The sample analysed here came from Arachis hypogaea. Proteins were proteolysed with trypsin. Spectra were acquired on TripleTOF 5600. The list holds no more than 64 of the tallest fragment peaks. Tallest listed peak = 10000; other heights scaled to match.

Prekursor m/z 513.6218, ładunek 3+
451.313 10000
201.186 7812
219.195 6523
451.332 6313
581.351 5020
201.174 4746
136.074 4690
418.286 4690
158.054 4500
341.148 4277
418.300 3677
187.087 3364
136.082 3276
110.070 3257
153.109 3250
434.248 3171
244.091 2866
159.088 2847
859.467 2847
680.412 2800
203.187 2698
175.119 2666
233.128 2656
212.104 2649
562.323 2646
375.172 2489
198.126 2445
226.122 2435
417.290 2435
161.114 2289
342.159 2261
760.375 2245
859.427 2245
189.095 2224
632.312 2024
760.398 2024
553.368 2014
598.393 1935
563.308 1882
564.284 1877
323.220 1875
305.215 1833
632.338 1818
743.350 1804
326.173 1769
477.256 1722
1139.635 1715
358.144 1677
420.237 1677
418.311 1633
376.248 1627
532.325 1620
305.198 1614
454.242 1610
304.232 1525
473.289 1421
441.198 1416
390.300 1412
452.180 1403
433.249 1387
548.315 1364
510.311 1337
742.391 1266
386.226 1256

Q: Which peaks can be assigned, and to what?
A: 375.172 -> y3, 632.312 -> y5, 760.375 -> y6, 859.427 -> y7, 418.300 -> b1, 581.351 -> b2, 680.412 -> b3, 358.144 -> y3-NH3, 742.391 -> y6-H2O, 743.350 -> y6-NH3, 390.300 -> a1, 553.368 -> a2, 136.074 -> Y immonium

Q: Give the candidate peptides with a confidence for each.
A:
  [iTRAQ8plex]-LYVVQTRPQM (confidence 99%)

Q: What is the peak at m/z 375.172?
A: The peak at m/z 375.172 is y3: the last 3 residues (PQM), charge 1+.

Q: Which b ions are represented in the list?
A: b1, b2 and b3.